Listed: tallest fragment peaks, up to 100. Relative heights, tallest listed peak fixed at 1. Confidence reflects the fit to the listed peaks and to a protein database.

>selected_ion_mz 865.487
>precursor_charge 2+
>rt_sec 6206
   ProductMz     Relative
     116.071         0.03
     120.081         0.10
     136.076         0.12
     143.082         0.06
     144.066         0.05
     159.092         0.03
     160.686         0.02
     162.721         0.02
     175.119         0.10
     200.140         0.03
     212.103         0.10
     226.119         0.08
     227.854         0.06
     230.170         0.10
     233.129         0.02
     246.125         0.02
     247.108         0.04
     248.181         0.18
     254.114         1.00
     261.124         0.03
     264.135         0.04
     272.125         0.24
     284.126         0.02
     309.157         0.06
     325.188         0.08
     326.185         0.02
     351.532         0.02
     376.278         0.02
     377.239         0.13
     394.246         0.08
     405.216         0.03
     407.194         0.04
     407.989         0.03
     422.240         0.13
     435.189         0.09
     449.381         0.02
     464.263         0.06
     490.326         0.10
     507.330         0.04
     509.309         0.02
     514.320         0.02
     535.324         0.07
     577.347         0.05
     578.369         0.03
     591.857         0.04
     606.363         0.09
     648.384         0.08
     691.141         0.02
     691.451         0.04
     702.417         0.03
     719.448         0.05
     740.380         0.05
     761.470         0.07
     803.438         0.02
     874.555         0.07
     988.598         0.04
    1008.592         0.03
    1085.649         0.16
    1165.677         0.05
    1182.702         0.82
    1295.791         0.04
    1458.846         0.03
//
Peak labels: y(1) +R 175.12; y(4) +FAA 464.26; y(5) +L 577.35; y(6) +A 648.38; y(7) +L 761.47; y(8) +L 874.56; y(9) +N 988.60; y(10) +P 1085.65; y(11) +P 1182.70; y(11)++ 591.86; y(12) +L 1295.79; y(13) +Y 1458.85; b(1) +(ac)-T 144.07; b(2) +Q 272.13; b(3) +Y 435.19; y(11)-NH3 1165.68; b(2)-H2O 254.11; a(1) 116.07; a(3) 407.19; internal-AA 143.08; internal-PN 212.10; internal-PPN 309.16; internal-PNL 325.19; internal-QYL 405.22; internal-LPPN 422.24; internal-PNLLA 509.31; internal-PPNLL 535.32; internal-PPNLLA 606.36; immonium F 120.08; immonium Y 136.08
Hits:
- (ac)-TQYLPPNLLALFAAR, very high
Elemental formula: C82H128N20O21
Intensity explained: 73%
Species: Drosophila melanogaster
Observed mass: 1728.959 Da

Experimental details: The sample material stems from Drosophila melanogaster. Experimental condition: extract: iPOND streptavidin pull-down of EdU-labelled nascent chromatin; multiplexed conditions: EdU pulse and thymidine chase replicates. For digestion, trypsin was used. Ion dissociation was performed by HCD.